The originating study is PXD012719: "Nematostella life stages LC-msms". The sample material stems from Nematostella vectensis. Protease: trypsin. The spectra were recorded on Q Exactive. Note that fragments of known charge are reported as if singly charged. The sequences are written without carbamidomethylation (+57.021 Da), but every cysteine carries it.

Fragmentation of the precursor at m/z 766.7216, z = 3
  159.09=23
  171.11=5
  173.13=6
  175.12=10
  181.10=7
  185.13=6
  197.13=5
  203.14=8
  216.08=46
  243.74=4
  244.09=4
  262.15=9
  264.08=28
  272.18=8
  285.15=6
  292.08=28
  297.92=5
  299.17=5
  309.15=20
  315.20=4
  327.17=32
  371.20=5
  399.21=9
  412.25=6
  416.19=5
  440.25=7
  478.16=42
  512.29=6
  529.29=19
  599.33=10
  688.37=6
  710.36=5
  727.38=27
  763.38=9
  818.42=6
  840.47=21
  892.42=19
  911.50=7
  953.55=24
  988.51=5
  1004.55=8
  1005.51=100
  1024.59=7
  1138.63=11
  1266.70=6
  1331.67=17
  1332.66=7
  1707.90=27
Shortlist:
- CMWLALEQQNALIQSLHSR - secure, 99%
Chemical formula: C99H160N30O29S2
Theoretical neutral mass: 2297.1409 Da
Intensity explained: 44%
Cleavages seen: 14 of 18
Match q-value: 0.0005
Identified fragments:
* 159.09 = Imm-W
* 175.12 = y1
* 185.13 = internal-LA
* 262.15 = y2
* 264.08 = a2
* 292.08 = b2
* 299.17 = internal-NAL
* 399.21 = y3
* 412.25 = internal-NALI
* 478.16 = b3
* 512.29 = y4
* 599.33 = y5
* 727.38 = y6
* 840.47 = y7
* 953.55 = y8
* 1024.59 = y9
* 1138.63 = y10
* 1266.70 = y11
* 1707.90 = y15